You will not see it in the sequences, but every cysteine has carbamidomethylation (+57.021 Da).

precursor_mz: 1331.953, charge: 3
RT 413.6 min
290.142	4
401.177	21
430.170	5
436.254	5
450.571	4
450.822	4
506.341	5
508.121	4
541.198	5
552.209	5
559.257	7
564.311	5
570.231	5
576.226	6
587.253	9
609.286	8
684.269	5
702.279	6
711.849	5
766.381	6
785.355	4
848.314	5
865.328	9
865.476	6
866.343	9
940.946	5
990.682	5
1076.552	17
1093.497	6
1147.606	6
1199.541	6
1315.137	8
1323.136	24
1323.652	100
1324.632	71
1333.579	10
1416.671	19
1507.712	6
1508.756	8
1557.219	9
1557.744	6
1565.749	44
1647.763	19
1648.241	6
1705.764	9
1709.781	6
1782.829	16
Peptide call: SGQQWDYPNSWPPLQQMAVAAMSGSEAPELKDEAFK (90%)
Mods: none
Matched intensity: 27%
Cleavages seen: 10 of 35
From protein: Trehalase (TRIADDRAFT_64009, B3RZE8)
Position in protein: 454-489
Observed mass: 3992.837 Da
Annotated peaks: 401.177 (b4), 430.170 (int. QWD), 436.254 (int. PPLQ), 559.257 (a5), 564.311 (int. PPLQQ), 570.231 (b5-NH3), 587.253 (b5), 609.286 (y5), 684.269 (b6-H2O), 702.279 (b6), 848.314 (b7-NH3), 865.328 (b7), 1076.552 (y9), 1147.606 (y10), 1323.136 (y25 2+), 1507.712 (y14), 1709.781 (y16)

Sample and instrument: In terms of species, the sample is from Trichoplax sp. H2. Sample conditions: material: whole animals. Proteins were subjected to digestion with trypsin. Which instrument and fragmentation? Q Exactive and HCD.